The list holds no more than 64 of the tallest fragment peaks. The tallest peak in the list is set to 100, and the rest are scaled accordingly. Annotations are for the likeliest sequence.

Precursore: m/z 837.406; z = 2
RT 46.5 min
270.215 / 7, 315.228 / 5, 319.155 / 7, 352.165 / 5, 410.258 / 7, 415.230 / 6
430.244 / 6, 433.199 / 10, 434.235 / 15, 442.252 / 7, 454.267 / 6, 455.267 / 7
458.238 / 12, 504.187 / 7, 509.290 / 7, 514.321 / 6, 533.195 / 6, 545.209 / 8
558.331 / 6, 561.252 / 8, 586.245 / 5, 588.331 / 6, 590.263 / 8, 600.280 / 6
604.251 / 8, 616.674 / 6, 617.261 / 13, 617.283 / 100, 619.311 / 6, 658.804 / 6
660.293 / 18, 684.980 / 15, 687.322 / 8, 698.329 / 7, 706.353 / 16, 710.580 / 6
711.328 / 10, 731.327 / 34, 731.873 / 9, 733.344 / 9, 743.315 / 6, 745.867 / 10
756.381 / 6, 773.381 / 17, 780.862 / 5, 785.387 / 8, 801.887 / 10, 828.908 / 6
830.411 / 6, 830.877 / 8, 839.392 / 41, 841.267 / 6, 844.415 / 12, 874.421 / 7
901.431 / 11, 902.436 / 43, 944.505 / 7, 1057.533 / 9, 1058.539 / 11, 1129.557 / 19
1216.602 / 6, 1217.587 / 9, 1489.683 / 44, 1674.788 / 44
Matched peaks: 319.155 -> y(3) +DGK, 433.199 -> y(4) +N, 617.283 -> y(6) +PS, 731.327 -> y(7) +N, 844.415 -> y(8) +L, 901.431 -> y(9) +G, 1129.557 -> y(11) +DL, 1216.602 -> y(12) +S, 1489.683 -> y(14) +LC(cam), 801.887 -> y(15)^2 +I, 458.238 -> b(4), 660.293 -> b(6) +SD, 773.381 -> b(7) +L, 830.411 -> b(8) +G, 1057.533 -> b(10) +LN, 600.280 -> y(12)-NH3^2, 270.215 -> a(3), 430.244 -> a(4), 828.908 -> precursor-NH3^2, 1058.539 -> b(10) isotope
Best candidate: AILC(cam)SDLGLNPSNDGK, 0.99
Precursor neutral mass: 1672.797 Da

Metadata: The digesting enzyme was trypsin.